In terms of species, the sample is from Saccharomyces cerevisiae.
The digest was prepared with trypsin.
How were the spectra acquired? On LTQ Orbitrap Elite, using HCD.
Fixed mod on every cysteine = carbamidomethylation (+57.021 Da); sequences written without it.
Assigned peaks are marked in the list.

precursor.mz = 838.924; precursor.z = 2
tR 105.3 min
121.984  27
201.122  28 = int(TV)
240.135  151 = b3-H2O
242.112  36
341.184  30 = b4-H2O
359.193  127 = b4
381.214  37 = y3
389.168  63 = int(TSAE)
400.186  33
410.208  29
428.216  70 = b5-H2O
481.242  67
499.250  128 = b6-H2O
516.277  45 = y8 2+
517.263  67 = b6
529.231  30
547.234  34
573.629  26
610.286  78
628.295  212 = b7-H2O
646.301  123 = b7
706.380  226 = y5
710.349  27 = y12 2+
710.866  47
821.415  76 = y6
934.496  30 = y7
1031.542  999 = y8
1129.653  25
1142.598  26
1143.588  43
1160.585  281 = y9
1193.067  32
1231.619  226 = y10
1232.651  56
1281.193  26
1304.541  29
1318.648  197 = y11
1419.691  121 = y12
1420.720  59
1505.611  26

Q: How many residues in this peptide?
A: Peptide length = 15 residues.

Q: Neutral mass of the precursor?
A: By the relation M = (m/z − 1.00728) × 2, M is 1675.833 Da.

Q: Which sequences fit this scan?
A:
1. GTVTSAEPLDPK(succ)SFK [very high]